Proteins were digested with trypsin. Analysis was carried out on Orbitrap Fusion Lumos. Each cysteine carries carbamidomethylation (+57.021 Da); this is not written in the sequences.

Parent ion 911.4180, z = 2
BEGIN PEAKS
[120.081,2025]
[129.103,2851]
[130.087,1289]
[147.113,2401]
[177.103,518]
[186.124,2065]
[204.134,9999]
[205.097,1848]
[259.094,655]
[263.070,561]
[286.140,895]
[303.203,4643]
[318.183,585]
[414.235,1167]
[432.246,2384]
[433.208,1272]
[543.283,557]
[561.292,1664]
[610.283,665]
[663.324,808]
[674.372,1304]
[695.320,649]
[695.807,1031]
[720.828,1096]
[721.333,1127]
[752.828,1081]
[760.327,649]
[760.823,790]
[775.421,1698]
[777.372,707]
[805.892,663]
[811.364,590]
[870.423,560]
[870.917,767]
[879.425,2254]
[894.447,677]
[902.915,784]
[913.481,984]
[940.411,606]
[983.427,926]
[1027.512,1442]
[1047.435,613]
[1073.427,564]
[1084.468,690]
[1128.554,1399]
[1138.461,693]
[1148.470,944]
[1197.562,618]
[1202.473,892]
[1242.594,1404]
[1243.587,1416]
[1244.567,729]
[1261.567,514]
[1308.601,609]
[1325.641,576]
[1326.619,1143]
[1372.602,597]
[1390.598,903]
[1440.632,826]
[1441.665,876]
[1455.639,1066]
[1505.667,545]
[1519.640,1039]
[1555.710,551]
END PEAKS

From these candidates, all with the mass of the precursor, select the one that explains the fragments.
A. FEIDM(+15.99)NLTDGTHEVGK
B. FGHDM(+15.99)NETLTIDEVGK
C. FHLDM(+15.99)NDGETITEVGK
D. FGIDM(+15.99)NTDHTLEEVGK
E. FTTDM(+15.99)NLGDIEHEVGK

FGIDM(+15.99)NTDHTLEEVGK (D). b and y ions matched to peaks: 8 for A, 9 for B, 8 for C, 20 for D and 8 for E.

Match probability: 99%
Identified fragments:
120.081,F immonium
129.103,y1-H2O
130.087,y1-NH3
147.113,y1
177.103,a2
186.124,y2-H2O
204.134,y2
205.097,b2
259.094,EE internal
263.070,DM(+15.99) internal
286.140,GID internal
303.203,y3
318.183,b3
414.235,y4-H2O
432.246,y4
433.208,b4
543.283,y5-H2O
561.292,y5
663.324,y12-CH4SO 2+
674.372,y6
695.320,y12 2+
695.807,b12 2+
752.828,y13 2+
760.327,b13 2+
760.823,b13 2+ iso1
775.421,y7
879.425,parent-CH4SO 2+
902.915,parent-NH3 2+
983.427,b9-CH4SO
1027.512,y9
1084.468,b10-CH4SO
1128.554,y10
1148.470,b10
1197.562,b11-CH4SO
1242.594,y11
1243.587,y11 iso1
1325.641,y12-CH4SO
1390.598,b12
1455.639,b13-CH4SO
1519.640,b13